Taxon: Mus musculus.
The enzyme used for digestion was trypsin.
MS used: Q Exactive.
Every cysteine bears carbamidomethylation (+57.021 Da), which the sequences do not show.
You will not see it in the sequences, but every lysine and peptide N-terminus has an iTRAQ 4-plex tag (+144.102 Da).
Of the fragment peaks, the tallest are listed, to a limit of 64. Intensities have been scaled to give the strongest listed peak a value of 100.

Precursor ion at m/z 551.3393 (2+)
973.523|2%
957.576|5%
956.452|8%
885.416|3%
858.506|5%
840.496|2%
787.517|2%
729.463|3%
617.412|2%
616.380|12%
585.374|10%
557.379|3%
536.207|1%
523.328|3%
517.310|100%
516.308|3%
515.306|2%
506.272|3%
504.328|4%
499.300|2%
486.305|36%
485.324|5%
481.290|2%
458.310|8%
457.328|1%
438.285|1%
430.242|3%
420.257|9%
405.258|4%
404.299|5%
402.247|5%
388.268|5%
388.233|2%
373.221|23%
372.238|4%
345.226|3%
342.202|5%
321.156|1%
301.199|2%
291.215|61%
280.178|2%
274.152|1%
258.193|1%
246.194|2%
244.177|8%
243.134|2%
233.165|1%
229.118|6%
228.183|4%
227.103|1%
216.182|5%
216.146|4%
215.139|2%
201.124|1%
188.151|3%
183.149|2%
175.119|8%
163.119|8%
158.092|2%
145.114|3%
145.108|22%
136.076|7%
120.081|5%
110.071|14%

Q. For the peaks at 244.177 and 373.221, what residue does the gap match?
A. A residue mass of 129.043, that of glutamate (E), matches the observed gap of 129.044.

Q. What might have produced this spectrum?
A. VELVPEK
Chance of being right: 99%

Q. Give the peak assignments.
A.
- intact tag, 145.108
- int EL-CO, 215.139
- a1, 216.182
- int PE, 227.103
- int EL, 243.134
- b1, 244.177
- y1, 291.215
- int ELV, 342.202
- a2, 345.226
- b2, 373.221
- y2-H2O, 402.247
- y2, 420.257
- a3, 458.310
- b3, 486.305
- y3-H2O, 499.300
- y3, 517.310
- a4, 557.379
- b4, 585.374
- y4, 616.380
- y5, 729.463
- y6-H2O, 840.496
- y6, 858.506